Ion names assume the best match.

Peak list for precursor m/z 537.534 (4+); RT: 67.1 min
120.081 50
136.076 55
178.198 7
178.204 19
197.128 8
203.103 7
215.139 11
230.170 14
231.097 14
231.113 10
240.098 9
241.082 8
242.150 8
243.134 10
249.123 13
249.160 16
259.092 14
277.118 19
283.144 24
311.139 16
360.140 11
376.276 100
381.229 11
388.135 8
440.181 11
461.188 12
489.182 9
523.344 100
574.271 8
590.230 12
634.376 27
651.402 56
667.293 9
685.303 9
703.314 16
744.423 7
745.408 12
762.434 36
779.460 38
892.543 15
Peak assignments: y(1) +K[TMT6plex] (376.276), y(2) +F (523.344), y(3) +Q (651.402), y(4) +Q (779.460), y(5) +I (892.543), b(2) +IT (215.139), b(5) +TEE (574.271), b(6) +E (703.314), y(3)-NH3 (634.376), y(4)-NH3 (762.434), b(2)-H2O (197.128), b(6)-H2O (685.303), int(TT) (203.103), int(TE) (231.097), int(EE-H2O) (241.082), int(IQ) (242.150), int(EI) (243.134), int(EF-CO) (249.123), int(EE) (259.092), int(EF) (277.118), int(FY-CO) (283.144), int(FY) (311.139), int(TEE) (360.140), int(EEE) (388.135), int(EFY) (440.181), int(TTEE) (461.188), int(TEEE) (489.182), imm F (120.081), imm Y (136.076), whole tag (230.170)
Peptide matches:
1. ITTEEEIEFYIQQFK[TMT6plex] 99%
Modified residues: a TMT 6/10/11-plex tag on K15
Theoretical neutral mass: 2146.1037 Da
Bond coverage: 8 of 14
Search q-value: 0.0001
Protein match: Bifunctional epoxide hydrolase 2 (Ephx2, P34914)
Residues: 440-454
Organism: Mus musculus
Neutral mass: 2146.107 Da
Order not fixed by the main ion series: I1-T2, T3-E5, I7-Y10

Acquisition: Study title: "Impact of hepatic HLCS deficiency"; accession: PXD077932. Species of origin: Mus musculus. Conditions of this sample: run type: fraction series; material: liver; genotype: Hlcs floxed; time: 24 h fasted; tmt mix: eGFP-injected control and iCre-injected Hlcs liver knockout; fraction: 1. The digestion used trypsin. These are HCD spectra acquired on Orbitrap Fusion Lumos.